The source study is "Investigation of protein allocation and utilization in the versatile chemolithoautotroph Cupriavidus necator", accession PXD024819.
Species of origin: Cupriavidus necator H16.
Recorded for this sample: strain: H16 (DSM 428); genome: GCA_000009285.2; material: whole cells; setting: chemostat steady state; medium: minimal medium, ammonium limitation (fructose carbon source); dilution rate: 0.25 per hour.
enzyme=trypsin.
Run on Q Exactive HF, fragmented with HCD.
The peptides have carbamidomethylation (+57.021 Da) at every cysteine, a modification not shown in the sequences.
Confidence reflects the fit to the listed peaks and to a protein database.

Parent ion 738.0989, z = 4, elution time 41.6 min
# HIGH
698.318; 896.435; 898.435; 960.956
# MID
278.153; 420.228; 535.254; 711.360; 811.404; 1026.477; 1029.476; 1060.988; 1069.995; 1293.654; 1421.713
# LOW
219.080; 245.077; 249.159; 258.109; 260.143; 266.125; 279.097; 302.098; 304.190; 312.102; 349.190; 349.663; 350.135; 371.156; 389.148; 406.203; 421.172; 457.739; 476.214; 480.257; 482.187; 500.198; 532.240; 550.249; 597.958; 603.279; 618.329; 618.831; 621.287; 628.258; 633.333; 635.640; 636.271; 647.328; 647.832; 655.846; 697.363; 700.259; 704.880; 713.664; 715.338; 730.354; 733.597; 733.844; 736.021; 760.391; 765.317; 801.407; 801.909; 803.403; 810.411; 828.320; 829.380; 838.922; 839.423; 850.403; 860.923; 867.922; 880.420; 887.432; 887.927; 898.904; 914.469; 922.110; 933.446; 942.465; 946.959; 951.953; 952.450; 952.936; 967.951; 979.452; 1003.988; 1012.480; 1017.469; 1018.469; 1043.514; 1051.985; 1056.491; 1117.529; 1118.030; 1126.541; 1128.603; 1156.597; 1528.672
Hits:
1) ADGSRVEGGITLHQPTGDEMSIYDAAMK [near certain, 99%]
Share of listed intensity explained: 81%
Species: Cupriavidus necator
Assigned peaks: 278.15: y2; 349.19: y3; 420.23: y4; 535.25: y5; 698.32: y6; 349.66: y6^2; 811.40: y7; 406.20: y7^2; 898.44: y8; 1029.48: y9; 1528.67: y14; 1118.03: y21^2; 715.34: b7; 829.38: b9; 942.47: b10; 1043.51: b11; 1156.60: b12; 1293.65: b13; 647.33: b13^2; 1421.71: b14; 711.36: b14^2; 810.41: b16^2; 838.92: b17^2; 896.44: b18^2; 597.96: b18^3; 960.96: b19^2; 1026.48: b20^2; 1070.00: b21^2; 713.66: b21^3; 1126.54: b22^2; 260.14: y2-H2O; 880.42: y8-H2O; 801.41: b16-H2O^2; 887.43: b18-H2O^2; 887.93: b18-NH3^2; 951.95: b19-H2O^2; 952.45: b19-NH3^2; 1017.47: b20-H2O^2; 1117.53: b22-H2O^2; 914.47: a10; 1128.60: a12; 733.60: precursor-H2O^4; 733.84: precursor-NH3^4; 219.08: internal MS; 245.08: internal DE; 258.11: internal DAA; 266.13: internal HQ; 279.10: internal YD; 302.10: internal GDE; 350.14: internal YDA; 371.16: internal PTGD; 389.15: internal DAAM; 421.17: internal YDAA; 480.26: internal TLHQ; 500.20: internal PTGDE; 647.83: b13^2 M+1; 801.91: b16-H2O^2 M+1; 839.42: b17^2 M+1